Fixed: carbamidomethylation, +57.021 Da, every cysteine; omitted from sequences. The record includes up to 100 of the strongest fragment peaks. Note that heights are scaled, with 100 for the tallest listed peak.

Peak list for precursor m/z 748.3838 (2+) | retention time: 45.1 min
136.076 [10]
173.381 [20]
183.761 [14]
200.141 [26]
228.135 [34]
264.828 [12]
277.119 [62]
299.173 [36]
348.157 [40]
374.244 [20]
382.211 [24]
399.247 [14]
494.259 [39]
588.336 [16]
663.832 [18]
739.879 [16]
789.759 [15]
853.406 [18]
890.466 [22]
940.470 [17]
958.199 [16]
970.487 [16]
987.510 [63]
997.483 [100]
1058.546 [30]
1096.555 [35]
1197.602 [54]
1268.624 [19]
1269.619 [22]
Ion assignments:
y10 940.470
y11 997.483
y12 1096.555
y13 1197.602
y14 1268.624
b2 228.135
b3 299.173
b4-H2O 382.211
a2 200.141
precursor-NH3++ 739.879
y14 13C 1269.619
Candidate sequences:
#1 NLATVGSTSTSTGTAK | 0.90
Elemental formula: C60H106N18O26
Share of listed intensity explained: 46%
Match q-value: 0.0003
From protein: Uncharacterized protein (FEAC_00890, A0A0D8FYY8)
Residues: 208-223
Taxon: Ferrimicrobium acidiphilum
Precursor neutral mass: 1494.753 Da
Cleavage: one end was not made by the enzyme

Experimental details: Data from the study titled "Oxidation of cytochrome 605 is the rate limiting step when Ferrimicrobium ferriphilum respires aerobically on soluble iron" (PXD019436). Biological source: Ferrimicrobium acidiphilum DSM 19497. Conditions of this sample: strain: DSM 19497; material: cells. The proteins were cleaved with trypsin. Precursors were fragmented using HCD; instrument: Orbitrap Fusion.